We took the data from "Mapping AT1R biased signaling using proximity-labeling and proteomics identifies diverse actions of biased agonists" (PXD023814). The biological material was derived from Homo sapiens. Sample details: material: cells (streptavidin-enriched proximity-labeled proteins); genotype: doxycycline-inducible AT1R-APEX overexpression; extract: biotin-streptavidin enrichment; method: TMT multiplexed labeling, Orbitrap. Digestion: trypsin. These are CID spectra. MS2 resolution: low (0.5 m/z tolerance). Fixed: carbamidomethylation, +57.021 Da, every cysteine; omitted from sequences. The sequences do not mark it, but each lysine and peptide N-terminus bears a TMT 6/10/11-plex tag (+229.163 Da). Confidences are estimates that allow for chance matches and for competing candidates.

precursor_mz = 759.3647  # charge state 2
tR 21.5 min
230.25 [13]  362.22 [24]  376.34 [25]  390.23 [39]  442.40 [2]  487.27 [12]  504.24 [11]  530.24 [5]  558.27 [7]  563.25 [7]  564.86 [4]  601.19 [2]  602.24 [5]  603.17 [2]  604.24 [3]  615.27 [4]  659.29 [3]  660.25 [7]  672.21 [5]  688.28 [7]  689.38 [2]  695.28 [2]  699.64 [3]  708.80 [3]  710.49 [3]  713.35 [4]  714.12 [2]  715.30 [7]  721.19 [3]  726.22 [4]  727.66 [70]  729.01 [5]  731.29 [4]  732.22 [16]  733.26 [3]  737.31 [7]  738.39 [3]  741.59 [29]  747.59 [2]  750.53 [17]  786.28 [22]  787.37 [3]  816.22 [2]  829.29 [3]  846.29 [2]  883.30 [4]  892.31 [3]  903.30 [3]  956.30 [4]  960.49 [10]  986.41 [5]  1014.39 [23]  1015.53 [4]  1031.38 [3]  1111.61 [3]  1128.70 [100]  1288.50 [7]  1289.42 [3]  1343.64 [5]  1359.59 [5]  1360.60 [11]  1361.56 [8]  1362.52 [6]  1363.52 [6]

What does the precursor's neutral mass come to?
1516.715 Da, found by subtracting 1.00728 from the m/z and multiplying the difference by 2.

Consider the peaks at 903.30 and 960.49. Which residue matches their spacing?
The match is glycine (G): gap 57.19, residue mass 57.02.

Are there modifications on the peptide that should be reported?
The answer is no.

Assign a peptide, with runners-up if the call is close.
CPAGGNPMPTMR
How sure: confident, 99%

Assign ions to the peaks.
504.24 = y4; 732.22 = y6; 846.29 = y7; 903.30 = y8; 960.49 = y9; 1031.38 = y10; 1128.70 = y11; 564.86 = y11++; 390.23 = b1; 487.27 = b2; 558.27 = b3; 615.27 = b4; 672.21 = b5; 786.28 = b6; 883.30 = b7; 1014.39 = b8; 1343.64 = b11; 715.30 = y6-NH3; 829.29 = y7-NH3; 362.22 = a1; 530.24 = a3; 750.53 = parent-H2O++; 733.26 = y6 M+1; 787.37 = b6 M+1; 1015.53 = b8 M+1